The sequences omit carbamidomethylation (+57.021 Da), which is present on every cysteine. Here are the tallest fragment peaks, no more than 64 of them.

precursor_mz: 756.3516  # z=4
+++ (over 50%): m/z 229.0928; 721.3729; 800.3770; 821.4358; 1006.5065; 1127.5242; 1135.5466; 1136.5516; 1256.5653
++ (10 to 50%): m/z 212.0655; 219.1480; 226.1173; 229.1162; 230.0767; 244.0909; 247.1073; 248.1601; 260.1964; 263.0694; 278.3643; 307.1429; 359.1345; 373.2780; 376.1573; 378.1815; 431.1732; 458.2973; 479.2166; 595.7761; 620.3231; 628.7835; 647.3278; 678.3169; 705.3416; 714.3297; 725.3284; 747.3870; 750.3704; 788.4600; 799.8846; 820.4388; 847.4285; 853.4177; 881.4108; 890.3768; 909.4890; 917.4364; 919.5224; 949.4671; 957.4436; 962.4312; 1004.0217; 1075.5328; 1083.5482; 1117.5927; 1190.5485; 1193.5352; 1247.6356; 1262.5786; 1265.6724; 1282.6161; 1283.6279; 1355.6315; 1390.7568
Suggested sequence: KHEAFFSDLDAYGSVVEGLHDQAQACK [90%]
Chemical formula: C132H196N36O44S | Calculated monoisotopic mass: 3021.3927 Da | Precursor error: -5.1 ppm | Explained intensity: 24% | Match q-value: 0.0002 | Order taken from the database: K1-D8, G13-V15, G18-L19, H20-D21, Q22-Q24, C26-K27
Fragment assignments:
  307.1429 y2
  378.1815 y3
  705.3416 y6
  479.2166 y8 2+
  1127.5242 y10
  1256.5653 y11
  628.7835 y11 2+
  1355.6315 y12
  678.3169 y12 2+
  799.8846 y15 2+
  881.4108 y16 2+
  962.4312 b8
  1075.5328 b9
  1190.5485 b10
  595.7761 b10 2+
  431.1732 internal SDLD

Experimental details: Organism(s): Mytilus edulis. Sample conditions: material: digestive gland mitochondria; extract: phosphoprotein enrichment; treatment: hypoxia-reoxygenation (10 min anoxia, 15 min reoxygenation). Protein digestion was performed with trypsin. The peptides were measured on Q Exactive.